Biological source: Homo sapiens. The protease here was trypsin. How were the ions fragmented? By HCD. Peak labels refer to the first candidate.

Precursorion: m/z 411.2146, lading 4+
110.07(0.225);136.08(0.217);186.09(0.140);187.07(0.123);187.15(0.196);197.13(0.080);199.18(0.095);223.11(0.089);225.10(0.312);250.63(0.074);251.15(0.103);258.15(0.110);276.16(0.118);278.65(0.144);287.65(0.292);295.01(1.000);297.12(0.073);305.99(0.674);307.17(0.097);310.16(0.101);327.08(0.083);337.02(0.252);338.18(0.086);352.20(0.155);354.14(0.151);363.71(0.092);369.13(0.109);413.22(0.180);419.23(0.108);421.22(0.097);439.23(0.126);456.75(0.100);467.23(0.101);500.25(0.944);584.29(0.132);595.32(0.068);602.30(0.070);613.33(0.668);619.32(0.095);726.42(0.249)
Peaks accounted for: y2 276.16, y3 413.22, y4 500.25, y4 2+ 250.63, y5 613.33, y5 2+ 307.17, y6 726.42, y6 2+ 363.71, y8 2+ 456.75, b3 352.20, b4 439.23, b5 602.30, y2-H2O 258.15, y5-H2O 595.32, y7-H2O 2+ 419.23, b2-H2O 197.13, b4-H2O 421.22, b5-H2O 584.29, a2 187.15, int QG 186.09, int GQ[Deamidated] 187.07, int HS 225.10, int IH 251.15, int IHS 338.18, int SHE 354.14, int ISHE 467.23, immonium H 110.07, immonium Y 136.08
Proposed peptides: {"TIHSYQGQ[Deamidated]IISHEK": 0.90, "TIHSYQ[Deamidated]GQIISHEK": 0.05}
Localization is not certain.
Modified residues: deamidation on Q8; Molecular formula: C72H112N20O24; Theoretical neutral mass: 1640.8158 Da; Precursor error: +8.2 ppm; Share of listed intensity explained: 63%; Bond coverage: 9 of 13; Measured neutral mass: 1640.829 Da; Order not shown by the fragments: T1-H3, G7-Q8, E13-K14